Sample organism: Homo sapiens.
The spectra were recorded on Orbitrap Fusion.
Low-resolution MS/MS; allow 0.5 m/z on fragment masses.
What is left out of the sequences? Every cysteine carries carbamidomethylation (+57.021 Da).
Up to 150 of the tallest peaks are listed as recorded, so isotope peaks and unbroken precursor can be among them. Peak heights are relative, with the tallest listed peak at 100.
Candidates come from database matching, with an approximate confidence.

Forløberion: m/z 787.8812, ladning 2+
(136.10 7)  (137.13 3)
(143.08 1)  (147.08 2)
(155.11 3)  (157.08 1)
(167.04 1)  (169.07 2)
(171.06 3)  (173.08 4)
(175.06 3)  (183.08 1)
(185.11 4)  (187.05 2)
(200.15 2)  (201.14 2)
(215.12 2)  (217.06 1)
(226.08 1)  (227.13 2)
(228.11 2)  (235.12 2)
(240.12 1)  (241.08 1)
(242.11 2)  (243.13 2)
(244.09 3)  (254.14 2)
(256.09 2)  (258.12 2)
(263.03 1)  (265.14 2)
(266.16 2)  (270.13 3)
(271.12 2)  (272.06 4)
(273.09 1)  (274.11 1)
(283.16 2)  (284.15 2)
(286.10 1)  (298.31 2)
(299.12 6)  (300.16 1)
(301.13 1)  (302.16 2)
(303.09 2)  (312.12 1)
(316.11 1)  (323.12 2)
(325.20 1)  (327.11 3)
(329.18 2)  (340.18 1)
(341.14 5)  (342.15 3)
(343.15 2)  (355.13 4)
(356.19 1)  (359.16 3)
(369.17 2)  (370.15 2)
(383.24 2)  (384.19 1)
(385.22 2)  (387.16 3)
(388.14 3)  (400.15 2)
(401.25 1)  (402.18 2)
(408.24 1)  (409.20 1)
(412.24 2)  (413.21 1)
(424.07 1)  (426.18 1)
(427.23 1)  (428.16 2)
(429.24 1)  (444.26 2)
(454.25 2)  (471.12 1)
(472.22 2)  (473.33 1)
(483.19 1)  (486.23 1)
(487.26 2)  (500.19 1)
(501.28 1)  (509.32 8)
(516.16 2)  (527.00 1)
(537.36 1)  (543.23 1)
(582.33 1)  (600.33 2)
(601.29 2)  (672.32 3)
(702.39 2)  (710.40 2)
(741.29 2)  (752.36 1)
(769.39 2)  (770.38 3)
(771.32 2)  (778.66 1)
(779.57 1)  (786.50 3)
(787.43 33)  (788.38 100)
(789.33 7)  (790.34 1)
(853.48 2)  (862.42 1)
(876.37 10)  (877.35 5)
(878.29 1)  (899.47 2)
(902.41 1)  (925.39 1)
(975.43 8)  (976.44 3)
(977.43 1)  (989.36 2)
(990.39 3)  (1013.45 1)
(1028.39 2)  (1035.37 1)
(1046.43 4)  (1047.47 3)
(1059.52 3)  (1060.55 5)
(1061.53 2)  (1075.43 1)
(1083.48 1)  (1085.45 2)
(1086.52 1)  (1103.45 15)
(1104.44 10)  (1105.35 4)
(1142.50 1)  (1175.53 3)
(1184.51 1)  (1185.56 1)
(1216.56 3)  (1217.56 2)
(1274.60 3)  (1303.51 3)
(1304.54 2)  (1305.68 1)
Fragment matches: y1 +R[Label:13C(6)15N(4)] (185.11); y3 +AS (343.15); y5 +EE (601.29); y8 +SST (876.37); y9 +V (975.43); y10 +A (1046.43); y11 +G (1103.45); y12 +L (1216.56); b2 +DG (173.08); b4 +VS (359.16); b7 +LGA (600.33); y1-H2O (167.04); y11-H2O++ (543.23); b4-H2O (341.14); b7-H2O (582.33); a3 (244.09); a12 (1075.43); y8 M+1 (877.35); y9 M+1 (976.44); y10 M+1 (1047.47); y11 M+1 (1104.44); y12 M+1 (1217.56)
Top hit: DGVSLGAVSSTEEASR[Label:13C(6)15N(4)] (0.99)
Precursor mass error: +1.2 ppm | Matched intensity: 19% | Bonds covered: 9 of 15 | Protein match: Small integral membrane protein 1 (SMIM1, B2RUZ4) | Species: Homo sapiens | Observed mass: 1573.748 Da